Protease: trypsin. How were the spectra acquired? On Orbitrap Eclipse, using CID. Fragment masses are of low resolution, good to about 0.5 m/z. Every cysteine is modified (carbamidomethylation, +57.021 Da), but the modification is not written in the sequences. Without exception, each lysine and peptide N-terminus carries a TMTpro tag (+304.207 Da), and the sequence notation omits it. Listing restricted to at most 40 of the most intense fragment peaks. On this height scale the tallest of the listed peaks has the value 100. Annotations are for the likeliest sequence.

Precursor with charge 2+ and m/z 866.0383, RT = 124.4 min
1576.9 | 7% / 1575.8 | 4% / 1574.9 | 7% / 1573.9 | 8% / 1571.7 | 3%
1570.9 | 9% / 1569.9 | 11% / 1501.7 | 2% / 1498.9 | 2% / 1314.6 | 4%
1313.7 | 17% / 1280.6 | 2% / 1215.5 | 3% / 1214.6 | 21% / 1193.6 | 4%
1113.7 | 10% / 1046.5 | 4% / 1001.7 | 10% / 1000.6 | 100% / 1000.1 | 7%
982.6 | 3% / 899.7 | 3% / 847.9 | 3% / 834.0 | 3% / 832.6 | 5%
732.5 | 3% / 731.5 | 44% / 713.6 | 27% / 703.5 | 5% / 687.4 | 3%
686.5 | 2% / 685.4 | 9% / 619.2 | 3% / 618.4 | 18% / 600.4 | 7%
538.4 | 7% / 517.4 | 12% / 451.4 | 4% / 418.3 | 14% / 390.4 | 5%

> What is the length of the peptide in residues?
The peptide has 10 residues.

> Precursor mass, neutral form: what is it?
1730.062 Da [(m/z − 1.00728) × 2].

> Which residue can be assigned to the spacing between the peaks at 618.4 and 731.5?
The residue matching the gap of 113.1 is leucine or isoleucine (L/I), residue mass 113.1.

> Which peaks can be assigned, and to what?
451.4,y1
538.4,y2
685.4,y3
832.6,y4
1000.6,y6
1113.7,y7
1214.6,y8
1313.7,y9
418.3,b1
517.4,b2
618.4,b3
731.5,b4
899.7,b6
1046.5,b7
982.6,y6-H2O
600.4,b3-H2O
713.6,b4-H2O
390.4,a1
703.5,a4
686.5,y3 iso1
732.5,b4 iso1
1001.7,y6 iso1
1215.5,y8 iso1
1314.6,y9 iso1

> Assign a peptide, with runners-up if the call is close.
* LVTIPAFFSK, 0.99

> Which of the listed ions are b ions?
b1, b2, b3, b4, b6 and b7.

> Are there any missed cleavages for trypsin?
No missed sites.

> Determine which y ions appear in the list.
y1, y2, y3, y4, y6, y7, y8 and y9.